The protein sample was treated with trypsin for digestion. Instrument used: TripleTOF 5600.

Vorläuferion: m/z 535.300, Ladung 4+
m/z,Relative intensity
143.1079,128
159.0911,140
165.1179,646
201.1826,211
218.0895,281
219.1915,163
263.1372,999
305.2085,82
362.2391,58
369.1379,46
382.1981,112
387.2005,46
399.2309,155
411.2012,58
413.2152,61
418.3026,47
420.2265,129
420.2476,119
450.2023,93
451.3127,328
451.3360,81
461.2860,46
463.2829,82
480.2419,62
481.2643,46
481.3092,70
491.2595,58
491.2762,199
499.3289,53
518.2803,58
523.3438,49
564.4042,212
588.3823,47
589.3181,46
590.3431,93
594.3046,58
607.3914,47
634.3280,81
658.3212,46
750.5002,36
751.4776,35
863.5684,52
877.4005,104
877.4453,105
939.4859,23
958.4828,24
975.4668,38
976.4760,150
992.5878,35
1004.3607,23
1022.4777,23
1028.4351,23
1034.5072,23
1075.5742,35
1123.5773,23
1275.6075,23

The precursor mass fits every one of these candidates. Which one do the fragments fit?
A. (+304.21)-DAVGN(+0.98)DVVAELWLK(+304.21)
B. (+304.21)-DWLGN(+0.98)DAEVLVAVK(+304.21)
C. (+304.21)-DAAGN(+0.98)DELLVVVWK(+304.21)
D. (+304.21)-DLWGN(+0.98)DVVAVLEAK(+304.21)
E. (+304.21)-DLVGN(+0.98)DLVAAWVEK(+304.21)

(A)
b and y ion matches: 12 for A, 2 for B, 3 for C, 4 for D and 2 for E.

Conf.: 0.90
Competing matches: (+304.21)-DAVGNDVVAELWLK(+304.21) isolated at M+1 - 0.05
Labelled peaks (first sequence): 451.3127 y_1; 564.4042 y_2; 750.5002 y_3; 863.5684 y_4; 992.5878 y_5; 420.2476 b_1; 491.2762 b_2; 590.3431 b_3; 877.4005 b_6; 976.4760 b_7; 1075.5742 b_8; 1275.6075 b_10; 958.4828 b_7-H2O; 463.2829 a_2; 159.0911 imm. W; 305.2085 tag ion